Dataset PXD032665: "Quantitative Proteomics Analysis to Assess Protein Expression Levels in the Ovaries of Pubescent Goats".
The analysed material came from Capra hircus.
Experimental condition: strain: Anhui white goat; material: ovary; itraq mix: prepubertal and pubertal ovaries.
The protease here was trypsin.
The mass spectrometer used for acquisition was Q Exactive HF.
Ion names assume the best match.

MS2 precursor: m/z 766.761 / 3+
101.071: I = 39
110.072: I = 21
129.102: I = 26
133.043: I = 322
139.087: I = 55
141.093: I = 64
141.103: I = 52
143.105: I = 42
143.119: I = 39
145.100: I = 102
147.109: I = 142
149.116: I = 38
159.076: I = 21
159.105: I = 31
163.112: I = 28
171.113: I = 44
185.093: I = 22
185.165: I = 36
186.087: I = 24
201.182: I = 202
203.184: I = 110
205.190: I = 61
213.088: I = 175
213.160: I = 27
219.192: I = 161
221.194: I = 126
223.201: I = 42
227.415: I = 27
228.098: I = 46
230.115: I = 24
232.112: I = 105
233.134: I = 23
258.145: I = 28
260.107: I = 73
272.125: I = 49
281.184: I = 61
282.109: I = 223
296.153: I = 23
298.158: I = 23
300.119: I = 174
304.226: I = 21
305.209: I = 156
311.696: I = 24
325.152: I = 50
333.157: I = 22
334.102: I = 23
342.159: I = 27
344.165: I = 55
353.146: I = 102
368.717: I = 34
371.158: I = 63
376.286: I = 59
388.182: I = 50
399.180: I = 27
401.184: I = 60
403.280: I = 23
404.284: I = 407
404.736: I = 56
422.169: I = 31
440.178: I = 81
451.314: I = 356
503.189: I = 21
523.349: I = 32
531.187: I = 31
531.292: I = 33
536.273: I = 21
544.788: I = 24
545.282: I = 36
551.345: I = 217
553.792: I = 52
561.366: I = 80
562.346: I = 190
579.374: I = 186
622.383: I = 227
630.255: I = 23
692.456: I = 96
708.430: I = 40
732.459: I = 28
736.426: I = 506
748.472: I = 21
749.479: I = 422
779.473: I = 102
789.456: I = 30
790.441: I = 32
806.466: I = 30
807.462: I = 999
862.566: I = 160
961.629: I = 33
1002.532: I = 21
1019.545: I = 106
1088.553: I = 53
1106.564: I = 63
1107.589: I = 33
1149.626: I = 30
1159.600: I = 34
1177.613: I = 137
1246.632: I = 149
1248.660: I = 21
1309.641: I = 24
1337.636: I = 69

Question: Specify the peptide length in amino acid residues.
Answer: 16 residues long.

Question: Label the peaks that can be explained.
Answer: b5 = 807.462; b4 = 736.426; y4 = 749.479; b1 = 404.284; y1 = 451.314; imm C(cam) = 133.043; b3 = 622.383; int. PDS-H2O = 282.109; b2 = 551.345; y2-NH3 = 562.346; y2 = 579.374; int. PD = 213.088; int. PDS = 300.119; y5 = 862.566; whole tag = 305.209; b9 = 1177.613; b7 = 1019.545; int. C(cam)V-CO = 232.112; a5 = 779.473; y3 = 692.456; y2-H2O = 561.366; int. C(cam)V = 260.107; b10 = 1337.636; b8 = 1106.564; a1 = 376.286; b8-H2O = 1088.553; int. IG = 171.113; a4 = 708.430; imm Q = 101.071; int. IG-CO = 143.119; int. VI-CO = 185.165; b9-H2O = 1159.600; y6 = 961.629; a2 = 523.349; b5-NH3 = 790.441; int. PDSAC(cam) = 531.187; b5-H2O = 789.456; parent^2+ = 1149.626; y4-NH3 = 732.459; int. VI = 213.160; int. AN = 186.087; a10 = 1309.641; int. PDSAC(cam)V = 630.255; int. PD-CO = 185.093; int. SA = 159.076

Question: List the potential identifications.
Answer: (itraq8)-VFANAPDSAC(cam)VIGLQK(itraq8) [99%]